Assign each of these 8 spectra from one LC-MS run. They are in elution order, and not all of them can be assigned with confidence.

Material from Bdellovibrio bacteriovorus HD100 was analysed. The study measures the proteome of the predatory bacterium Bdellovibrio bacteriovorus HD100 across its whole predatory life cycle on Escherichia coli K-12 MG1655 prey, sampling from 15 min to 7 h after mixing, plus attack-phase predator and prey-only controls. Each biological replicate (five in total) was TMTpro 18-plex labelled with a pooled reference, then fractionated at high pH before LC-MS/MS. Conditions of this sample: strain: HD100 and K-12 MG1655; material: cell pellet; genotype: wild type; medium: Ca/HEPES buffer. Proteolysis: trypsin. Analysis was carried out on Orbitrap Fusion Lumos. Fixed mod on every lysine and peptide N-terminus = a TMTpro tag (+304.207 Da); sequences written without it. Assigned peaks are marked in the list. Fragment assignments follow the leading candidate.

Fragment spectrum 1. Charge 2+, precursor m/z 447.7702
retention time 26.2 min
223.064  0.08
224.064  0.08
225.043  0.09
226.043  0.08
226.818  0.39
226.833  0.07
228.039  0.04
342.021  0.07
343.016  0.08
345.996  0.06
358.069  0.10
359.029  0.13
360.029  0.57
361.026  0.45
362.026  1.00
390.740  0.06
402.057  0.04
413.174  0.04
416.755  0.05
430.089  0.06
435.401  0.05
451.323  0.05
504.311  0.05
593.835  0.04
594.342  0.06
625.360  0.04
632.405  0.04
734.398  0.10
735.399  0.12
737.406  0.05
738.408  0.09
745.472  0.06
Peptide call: unknown
Measured neutral mass: 893.526 Da

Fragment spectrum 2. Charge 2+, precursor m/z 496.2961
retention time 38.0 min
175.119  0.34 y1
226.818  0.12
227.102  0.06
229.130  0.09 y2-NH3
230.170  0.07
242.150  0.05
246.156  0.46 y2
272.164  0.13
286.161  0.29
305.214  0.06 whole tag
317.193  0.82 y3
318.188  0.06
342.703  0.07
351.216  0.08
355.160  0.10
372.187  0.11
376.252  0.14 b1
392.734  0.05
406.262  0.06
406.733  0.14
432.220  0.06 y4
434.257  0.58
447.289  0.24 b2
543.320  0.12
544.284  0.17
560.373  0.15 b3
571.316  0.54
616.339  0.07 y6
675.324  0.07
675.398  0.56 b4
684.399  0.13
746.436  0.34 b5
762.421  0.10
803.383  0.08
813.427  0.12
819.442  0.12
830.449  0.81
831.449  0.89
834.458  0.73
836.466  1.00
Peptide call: AALDAAR, 85%
Chemical formula: C36[13C]7H75N11[15N]2O13
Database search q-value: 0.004
Species: Bdellovibrio bacteriovorus
Measured neutral mass: 990.578 Da

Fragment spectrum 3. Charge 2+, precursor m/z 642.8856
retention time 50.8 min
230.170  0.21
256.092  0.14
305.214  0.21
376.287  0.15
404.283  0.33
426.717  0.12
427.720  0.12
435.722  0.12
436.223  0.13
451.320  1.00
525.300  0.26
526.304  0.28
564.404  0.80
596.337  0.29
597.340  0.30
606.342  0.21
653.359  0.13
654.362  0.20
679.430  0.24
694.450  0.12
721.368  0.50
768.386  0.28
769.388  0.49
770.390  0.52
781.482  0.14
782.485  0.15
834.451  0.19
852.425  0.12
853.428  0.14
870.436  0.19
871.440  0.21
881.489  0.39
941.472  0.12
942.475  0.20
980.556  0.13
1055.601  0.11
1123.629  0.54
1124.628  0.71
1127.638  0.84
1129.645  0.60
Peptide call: unidentified
Measured neutral mass: 1283.757 Da

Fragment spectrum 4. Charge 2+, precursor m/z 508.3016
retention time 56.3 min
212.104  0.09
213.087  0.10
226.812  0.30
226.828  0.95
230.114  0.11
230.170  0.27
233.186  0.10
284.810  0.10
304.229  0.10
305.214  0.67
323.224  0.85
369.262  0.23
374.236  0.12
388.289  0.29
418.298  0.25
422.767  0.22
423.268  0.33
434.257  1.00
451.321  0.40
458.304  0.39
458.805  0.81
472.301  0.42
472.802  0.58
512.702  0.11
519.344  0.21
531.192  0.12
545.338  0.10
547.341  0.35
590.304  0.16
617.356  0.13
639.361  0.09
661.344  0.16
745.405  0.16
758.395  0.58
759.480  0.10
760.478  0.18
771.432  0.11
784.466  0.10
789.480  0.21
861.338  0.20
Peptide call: unknown
Measured neutral mass: 1014.589 Da

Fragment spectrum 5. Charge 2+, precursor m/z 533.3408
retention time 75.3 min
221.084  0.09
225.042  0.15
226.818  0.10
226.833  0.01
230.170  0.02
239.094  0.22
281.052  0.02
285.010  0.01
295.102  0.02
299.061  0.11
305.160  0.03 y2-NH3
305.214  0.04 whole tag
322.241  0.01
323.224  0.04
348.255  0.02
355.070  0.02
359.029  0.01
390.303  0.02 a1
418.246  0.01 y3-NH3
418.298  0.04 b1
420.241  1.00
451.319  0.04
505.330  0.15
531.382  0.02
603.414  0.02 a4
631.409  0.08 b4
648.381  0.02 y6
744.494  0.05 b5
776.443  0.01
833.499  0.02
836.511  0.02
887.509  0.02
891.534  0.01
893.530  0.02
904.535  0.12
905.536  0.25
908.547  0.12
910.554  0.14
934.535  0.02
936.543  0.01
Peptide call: LGGVLFR, 65%
Measured neutral mass: 1064.667 Da

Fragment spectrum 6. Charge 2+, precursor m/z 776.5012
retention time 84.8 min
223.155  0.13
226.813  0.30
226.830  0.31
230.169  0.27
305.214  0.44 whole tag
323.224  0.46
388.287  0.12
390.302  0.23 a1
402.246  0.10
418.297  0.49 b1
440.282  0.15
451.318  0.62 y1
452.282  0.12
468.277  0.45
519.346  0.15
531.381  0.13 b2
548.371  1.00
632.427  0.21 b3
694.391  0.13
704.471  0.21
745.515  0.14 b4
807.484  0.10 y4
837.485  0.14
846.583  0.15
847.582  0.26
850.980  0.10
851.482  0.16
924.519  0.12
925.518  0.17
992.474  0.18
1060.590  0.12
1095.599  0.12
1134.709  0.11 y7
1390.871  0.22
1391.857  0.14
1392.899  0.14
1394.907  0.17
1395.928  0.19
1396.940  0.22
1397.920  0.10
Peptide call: IITLLNEK, 65%
Measured neutral mass: 1550.988 Da

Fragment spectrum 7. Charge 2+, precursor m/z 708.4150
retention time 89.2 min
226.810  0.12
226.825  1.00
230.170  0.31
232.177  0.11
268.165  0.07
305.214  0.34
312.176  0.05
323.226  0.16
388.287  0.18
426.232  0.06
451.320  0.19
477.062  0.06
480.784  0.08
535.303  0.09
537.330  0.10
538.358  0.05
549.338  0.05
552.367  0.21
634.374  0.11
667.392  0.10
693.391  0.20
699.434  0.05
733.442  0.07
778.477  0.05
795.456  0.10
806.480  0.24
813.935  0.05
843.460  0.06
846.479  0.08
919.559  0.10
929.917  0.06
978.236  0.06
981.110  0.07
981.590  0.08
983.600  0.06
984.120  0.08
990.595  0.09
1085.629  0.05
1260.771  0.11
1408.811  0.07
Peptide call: no confident match
Measured neutral mass: 1414.815 Da

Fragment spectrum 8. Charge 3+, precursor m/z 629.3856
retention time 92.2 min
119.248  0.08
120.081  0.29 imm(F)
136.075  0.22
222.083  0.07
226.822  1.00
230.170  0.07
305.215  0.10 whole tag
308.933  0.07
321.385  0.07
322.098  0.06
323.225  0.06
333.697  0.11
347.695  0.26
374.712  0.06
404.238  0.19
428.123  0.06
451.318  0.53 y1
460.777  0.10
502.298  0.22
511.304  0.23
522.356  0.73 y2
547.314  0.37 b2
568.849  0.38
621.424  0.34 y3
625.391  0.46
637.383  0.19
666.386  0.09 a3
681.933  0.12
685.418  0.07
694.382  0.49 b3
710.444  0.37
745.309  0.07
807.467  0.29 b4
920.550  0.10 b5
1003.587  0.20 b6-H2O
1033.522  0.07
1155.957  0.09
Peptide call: QNFILTMLVAK, 99%
Chemical formula: C75[13C]14H150N16[15N]4O21S
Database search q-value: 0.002
Species: Bdellovibrio bacteriovorus
Measured neutral mass: 1885.135 Da